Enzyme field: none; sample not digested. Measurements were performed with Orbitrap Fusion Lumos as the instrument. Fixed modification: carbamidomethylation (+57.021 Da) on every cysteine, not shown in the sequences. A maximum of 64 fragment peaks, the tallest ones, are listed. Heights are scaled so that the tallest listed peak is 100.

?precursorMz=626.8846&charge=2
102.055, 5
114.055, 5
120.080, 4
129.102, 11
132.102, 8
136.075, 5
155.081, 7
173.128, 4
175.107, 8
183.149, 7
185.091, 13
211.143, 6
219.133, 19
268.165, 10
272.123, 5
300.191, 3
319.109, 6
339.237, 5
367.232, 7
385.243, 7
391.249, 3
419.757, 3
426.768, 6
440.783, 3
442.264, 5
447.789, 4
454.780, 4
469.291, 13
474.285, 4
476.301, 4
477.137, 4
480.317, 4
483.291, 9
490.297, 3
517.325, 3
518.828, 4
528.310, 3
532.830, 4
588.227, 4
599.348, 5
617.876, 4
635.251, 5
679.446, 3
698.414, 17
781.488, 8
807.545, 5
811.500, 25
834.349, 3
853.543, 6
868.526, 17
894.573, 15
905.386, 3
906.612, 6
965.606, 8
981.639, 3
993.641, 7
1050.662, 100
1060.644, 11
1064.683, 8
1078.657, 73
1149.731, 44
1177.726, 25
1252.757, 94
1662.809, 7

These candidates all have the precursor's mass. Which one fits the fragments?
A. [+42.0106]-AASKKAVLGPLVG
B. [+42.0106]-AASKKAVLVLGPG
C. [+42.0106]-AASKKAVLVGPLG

Selected: A, [+42.0106]-AASKKAVLGPLVG.

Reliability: 0.99
Annotation:
- 114.055: b1
- 155.081: GP internal
- 175.107: y2
- 183.149: PL-CO internal
- 185.091: b2
- 211.143: PL internal
- 268.165: LGP internal
- 272.123: b3
- 367.232: y4-H2O
- 385.243: y4
- 442.264: y5
- 474.285: b10-H2O++
- 483.291: b10++
- 528.310: b5
- 599.348: b6
- 617.876: precursor-H2O++
- 698.414: b7
- 811.500: b8
- 853.543: y9
- 868.526: b9
- 981.639: y10
- 1050.662: y11-H2O
- 1060.644: b11-H2O
- 1078.657: b11
- 1149.731: a12
- 1177.726: b12
- 1252.757: precursor